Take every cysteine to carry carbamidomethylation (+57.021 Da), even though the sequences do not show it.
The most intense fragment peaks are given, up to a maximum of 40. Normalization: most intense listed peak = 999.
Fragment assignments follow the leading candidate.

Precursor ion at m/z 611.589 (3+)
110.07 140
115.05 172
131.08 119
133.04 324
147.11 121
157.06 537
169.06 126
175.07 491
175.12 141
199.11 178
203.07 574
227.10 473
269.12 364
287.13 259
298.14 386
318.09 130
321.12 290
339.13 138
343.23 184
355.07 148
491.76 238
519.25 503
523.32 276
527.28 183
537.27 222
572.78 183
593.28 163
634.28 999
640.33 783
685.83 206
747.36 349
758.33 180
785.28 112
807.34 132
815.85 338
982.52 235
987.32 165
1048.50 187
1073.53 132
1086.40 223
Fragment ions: 110.07 (Imm-H), 175.07 (a2), 175.12 (y1), 203.07 (b2), 287.13 (y2-NH3), 318.09 (b3), 519.25 (y4), 593.28 (y10(2+)), 634.28 (y5), 747.36 (y6), 758.33 (y13(2+)), 785.28 (b7), 807.34 (y14-NH3(2+)), 815.85 (y14(2+)), 987.32 (b9), 1048.50 (y9), 1086.40 (b10)
Candidates, best first:
1. SDDSNEHSDVIDSQER - 99%
Elemental formula: C70H109N23O35; Monoisotopic mass: 1831.7456 Da; Matched intensity: 46%; Bonds covered: 9 of 15; Source protein: Osteopontin isoform a (SPP1, F7F5M6); Protein positions: 251-266; Organism: Macaca mulatta; Observed mass: 1831.745 Da; Specificity: one end was not made by the enzyme; Order taken from the database: S1-D2, S4-E6, S8-D9, S13-E15

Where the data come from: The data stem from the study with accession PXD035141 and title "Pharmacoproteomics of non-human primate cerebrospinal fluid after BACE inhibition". The sample was taken from Macaca mulatta. Sample details: material: cerebrospinal fluid. Peptides were produced with trypsin as the protease. Spectra from Q Exactive, fragmentation method HCD.